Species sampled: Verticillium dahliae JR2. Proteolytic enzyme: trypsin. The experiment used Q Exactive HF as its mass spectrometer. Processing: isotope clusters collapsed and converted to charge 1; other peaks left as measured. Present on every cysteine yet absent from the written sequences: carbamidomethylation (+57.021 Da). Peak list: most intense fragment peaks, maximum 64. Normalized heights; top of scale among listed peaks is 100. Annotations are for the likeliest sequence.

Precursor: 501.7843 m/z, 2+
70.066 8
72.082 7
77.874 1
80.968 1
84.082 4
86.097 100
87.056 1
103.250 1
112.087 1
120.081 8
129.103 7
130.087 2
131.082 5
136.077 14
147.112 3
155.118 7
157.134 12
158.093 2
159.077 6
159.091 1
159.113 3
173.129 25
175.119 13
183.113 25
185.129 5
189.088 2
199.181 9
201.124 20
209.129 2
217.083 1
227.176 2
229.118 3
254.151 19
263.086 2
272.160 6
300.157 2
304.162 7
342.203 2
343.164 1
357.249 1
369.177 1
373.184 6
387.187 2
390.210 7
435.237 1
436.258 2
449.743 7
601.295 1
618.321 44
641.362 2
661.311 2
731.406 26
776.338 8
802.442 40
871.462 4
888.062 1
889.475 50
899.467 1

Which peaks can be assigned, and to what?
m/z 175.119: y1
m/z 390.210: y3
m/z 618.321: y5
m/z 731.406: y6
m/z 802.442: y7
m/z 889.475: y8
m/z 201.124: b2
m/z 272.160: b3
m/z 158.093: y1-NH3
m/z 373.184: y3-NH3
m/z 601.295: y5-NH3
m/z 871.462: y8-H2O
m/z 183.113: b2-H2O
m/z 254.151: b3-H2O
m/z 173.129: a2
m/z 131.082: internal-SA-CO
m/z 157.134: internal-AL-CO
m/z 159.077: internal-SA
m/z 185.129: internal-AL
m/z 229.118: internal-LD
m/z 300.157: internal-ALD
m/z 342.203: internal-LDI
m/z 343.164: internal-DIN
m/z 387.187: internal-SALD
m/z 86.097: immonium L/I
m/z 87.056: immonium N
m/z 112.087: immonium R-NH3

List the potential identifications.
ISALDINTR
Estimated confidence: 0.99

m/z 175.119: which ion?
mz=175.119; ion=y1; description=the last residue (R), charge 1+